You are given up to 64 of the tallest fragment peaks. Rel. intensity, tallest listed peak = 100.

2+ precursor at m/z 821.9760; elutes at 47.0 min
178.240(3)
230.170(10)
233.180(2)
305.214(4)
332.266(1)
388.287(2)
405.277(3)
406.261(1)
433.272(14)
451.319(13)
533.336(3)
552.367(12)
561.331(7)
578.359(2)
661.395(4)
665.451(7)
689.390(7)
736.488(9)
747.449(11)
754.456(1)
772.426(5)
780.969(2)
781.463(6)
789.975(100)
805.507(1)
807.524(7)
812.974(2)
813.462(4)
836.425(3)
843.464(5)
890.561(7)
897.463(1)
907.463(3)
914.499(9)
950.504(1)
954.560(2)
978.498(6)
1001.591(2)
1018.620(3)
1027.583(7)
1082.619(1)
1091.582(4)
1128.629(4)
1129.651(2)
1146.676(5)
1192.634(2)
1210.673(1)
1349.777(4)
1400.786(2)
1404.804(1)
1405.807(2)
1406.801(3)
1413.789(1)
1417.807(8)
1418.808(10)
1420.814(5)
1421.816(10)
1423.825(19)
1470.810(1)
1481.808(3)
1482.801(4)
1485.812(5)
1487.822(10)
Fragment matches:
mz,ion
305.214,whole tag
405.277,a1
433.272,b1
451.319,y1
533.336,a2
552.367,y2
561.331,b2
661.395,a3
665.451,y3
689.390,b3
736.488,y4
772.426,b4-CH4SO
789.975,parent-CH4SO^2
807.524,y5
812.974,parent-H2O^2
813.462,parent-NH3^2
836.425,b4
843.464,b5-CH4SO
890.561,y6-CH4SO
907.463,b5
914.499,b6-CH4SO
950.504,a6
954.560,y6
978.498,b6
1018.620,y7-CH4SO
1027.583,b7-CH4SO
1082.619,y7
1091.582,b7
1128.629,b8-CH4SO
1146.676,y8-CH4SO
1192.634,b8
1210.673,y8
Matches:
  (tmtpro)-QQQM(ox)AALTK(tmtpro) (0.99)
Modifications: a TMTpro tag on the N-terminus, oxidation on M4 and a TMTpro tag on K9 | Formula: C58[13C]14H125N15[15N]4O21S | Monoisotopic mass: 1641.9369 Da | Share of listed intensity explained: 67% | Bond coverage: 8 of 8 | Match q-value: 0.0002

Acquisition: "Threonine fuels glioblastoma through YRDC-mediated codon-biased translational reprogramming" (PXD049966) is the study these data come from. The sample originates from Homo sapiens. The sample: strain: GSC456; material: glioblastoma stem cells; health: glioblastoma; fraction: 04. The peptides come from proteins digested with trypsin. Precursors were fragmented using HCD; instrument: Orbitrap Fusion Lumos.